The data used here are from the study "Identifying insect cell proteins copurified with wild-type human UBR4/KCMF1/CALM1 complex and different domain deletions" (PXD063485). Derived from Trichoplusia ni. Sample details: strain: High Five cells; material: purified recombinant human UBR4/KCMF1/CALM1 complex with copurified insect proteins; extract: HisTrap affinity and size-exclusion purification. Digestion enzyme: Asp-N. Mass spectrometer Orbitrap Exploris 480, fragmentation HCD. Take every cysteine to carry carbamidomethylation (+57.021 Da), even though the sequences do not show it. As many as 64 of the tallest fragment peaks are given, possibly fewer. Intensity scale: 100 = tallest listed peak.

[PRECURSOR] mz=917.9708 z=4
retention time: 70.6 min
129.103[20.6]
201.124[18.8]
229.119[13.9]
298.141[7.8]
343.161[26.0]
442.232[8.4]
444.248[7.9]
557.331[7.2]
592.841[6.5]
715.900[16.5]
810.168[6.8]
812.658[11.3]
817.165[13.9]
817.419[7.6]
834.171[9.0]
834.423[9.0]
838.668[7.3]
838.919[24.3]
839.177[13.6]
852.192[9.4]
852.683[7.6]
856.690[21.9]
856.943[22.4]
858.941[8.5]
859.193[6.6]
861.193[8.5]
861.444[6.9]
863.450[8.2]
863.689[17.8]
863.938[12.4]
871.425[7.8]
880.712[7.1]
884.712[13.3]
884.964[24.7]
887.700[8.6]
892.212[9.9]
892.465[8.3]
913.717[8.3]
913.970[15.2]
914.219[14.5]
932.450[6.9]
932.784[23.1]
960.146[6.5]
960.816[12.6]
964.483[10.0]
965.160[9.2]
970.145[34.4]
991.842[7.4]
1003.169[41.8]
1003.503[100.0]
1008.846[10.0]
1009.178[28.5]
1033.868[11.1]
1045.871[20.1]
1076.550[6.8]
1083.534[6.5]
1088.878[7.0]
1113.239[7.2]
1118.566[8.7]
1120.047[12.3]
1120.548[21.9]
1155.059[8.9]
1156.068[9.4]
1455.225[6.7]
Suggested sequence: DLNVEKPNKRVNELMNNDDERSPSIVKESVIS - 90%
Elemental formula: C153H258N46O56S; Share of listed intensity explained: 43%; Bonds covered: 9 of 31; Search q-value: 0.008; Protein match: Kinesin-like protein KIF20B isoform X1 (LOC113499871, A0A7E5W7P1); Residues: 1089-1120; Taxon: Trichoplusia ni; Residues the ladder does not order: D1-L2, E5-D19, E20-S24, S29-S32
Fragment annotation: a2 = 201.124, b2 = 229.119, b3 = 343.161, b4 = 442.232, int(VKES) = 444.248, y13^2 = 715.900, b8-H2O = 892.465, prec-NH3^4 = 913.717, prec-NH3^4+i = 913.970, prec-NH3^4+2i = 914.219, b24^3 = 932.450, b25^3 = 970.145, b26^3 = 1003.169, b26^3+i = 1003.503, b27^3 = 1045.871, y28^3 = 1076.550, b28^3 = 1088.878, b19^2 = 1120.047, b19^2+i = 1120.548